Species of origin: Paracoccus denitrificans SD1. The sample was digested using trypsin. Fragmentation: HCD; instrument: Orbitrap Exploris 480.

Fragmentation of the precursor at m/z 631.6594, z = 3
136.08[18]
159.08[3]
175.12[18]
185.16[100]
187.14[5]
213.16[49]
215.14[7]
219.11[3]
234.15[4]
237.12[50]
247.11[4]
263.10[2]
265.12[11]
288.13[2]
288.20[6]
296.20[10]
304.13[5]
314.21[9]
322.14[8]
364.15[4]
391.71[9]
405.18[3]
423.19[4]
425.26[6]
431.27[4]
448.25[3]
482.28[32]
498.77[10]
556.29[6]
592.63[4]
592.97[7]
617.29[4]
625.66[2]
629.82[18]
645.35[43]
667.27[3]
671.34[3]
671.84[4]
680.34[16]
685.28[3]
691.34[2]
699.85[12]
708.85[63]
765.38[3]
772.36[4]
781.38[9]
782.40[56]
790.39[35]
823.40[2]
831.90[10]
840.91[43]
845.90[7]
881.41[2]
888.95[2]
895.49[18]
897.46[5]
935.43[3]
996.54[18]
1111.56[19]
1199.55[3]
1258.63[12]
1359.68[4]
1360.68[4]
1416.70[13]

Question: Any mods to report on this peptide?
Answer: No modifications to list.

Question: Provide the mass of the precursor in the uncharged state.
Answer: Using (m/z − 1.00728) × 3, the mass is 1891.956 Da.

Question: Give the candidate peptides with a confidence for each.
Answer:
  VLTYGTFDTLHYGHIR (confidence 99%)

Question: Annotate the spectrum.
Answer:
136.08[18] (imm(Y))
159.08[3] (int. GT)
175.12[18] (y1)
185.16[100] (a2)
187.14[5] (int. LT-CO)
213.16[49] (b2)
215.14[7] (int. LT)
219.11[3] (unknown)
234.15[4] (unknown)
237.12[50] (int. TY-CO)
247.11[4] (int. TY-H2O)
263.10[2] (int. FD)
265.12[11] (int. TY)
288.13[2] (unknown)
288.20[6] (y2)
296.20[10] (b3-H2O)
304.13[5] (int. TYG-H2O)
314.21[9] (b3)
322.14[8] (int. TYG)
364.15[4] (int. TFD)
391.71[9] (y6 2+)
405.18[3] (unknown)
423.19[4] (int. TYGT)
425.26[6] (y3)
431.27[4] (unknown)
448.25[3] (y7 2+)
482.28[32] (y4)
498.77[10] (y8 2+)
556.29[6] (y9 2+)
592.63[4] (unknown)
592.97[7] (unknown)
617.29[4] (unknown)
625.66[2] (parent-H2O 3+)
629.82[18] (y10 2+)
645.35[43] (y5)
667.27[3] (unknown)
671.34[3] (y11-H2O 2+)
671.84[4] (y11-H2O 2+ iso1)
680.34[16] (y11 2+)
685.28[3] (unknown)
691.34[2] (unknown)
699.85[12] (y12-H2O 2+)
708.85[63] (y12 2+)
765.38[3] (y6-NH3)
772.36[4] (unknown)
781.38[9] (y13-H2O 2+)
782.40[56] (b7)
790.39[35] (y13 2+)
823.40[2] (unknown)
831.90[10] (y14-H2O 2+)
840.91[43] (y14 2+)
845.90[7] (unknown)
881.41[2] (unknown)
888.95[2] (unknown)
895.49[18] (y7)
897.46[5] (unknown)
935.43[3] (unknown)
996.54[18] (y8)
1111.56[19] (b10)
1199.55[3] (unknown)
1258.63[12] (y10)
1359.68[4] (y11)
1360.68[4] (y11 iso1)
1416.70[13] (y12)